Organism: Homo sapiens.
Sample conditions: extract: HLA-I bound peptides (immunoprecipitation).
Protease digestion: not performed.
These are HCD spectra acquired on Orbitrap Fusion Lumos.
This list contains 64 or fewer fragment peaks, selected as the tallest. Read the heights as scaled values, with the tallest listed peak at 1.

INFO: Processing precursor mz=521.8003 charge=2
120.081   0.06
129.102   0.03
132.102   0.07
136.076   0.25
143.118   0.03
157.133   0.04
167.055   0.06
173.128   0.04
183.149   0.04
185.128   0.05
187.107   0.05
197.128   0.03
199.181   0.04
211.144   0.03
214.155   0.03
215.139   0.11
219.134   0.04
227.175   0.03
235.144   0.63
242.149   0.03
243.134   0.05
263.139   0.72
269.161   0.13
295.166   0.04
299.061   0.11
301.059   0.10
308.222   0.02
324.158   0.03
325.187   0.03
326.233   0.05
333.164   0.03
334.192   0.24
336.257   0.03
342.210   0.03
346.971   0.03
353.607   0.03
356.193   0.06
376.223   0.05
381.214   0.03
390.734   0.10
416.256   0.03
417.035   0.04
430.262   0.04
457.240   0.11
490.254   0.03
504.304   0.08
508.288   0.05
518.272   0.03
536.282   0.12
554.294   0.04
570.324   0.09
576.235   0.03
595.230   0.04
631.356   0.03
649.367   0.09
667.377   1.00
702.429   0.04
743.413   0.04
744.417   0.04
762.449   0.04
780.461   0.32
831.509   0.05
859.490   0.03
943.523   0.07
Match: VYLPLTSHI 99%
Monoisotopic mass: 1041.5859 Da; Mass error: +0.2 ppm; Intensity explained: 71%; Protein: Sorting nexin-8 (SNX8, Q9Y5X2); Organism: Homo sapiens; Observed mass: 1041.586 Da
Assignments:
132.102 y1 +I
269.161 y2 +H
356.193 y3 +S
457.240 y4 +T
570.324 y5 +L
667.377 y6 +P
334.192 y6 2+
780.461 y7 +L
390.734 y7 2+
943.523 y8 +Y
263.139 b2 +VY
376.223 b3 +L
649.367 y6-H2O
325.187 y6-H2O 2+
762.449 y7-H2O
235.144 a2
183.149 int(LP-CO)
197.128 int(LT-H2O)
211.144 int(LP)
215.139 int(LT)
536.282 int(PLTSH)
136.076 imm(Y)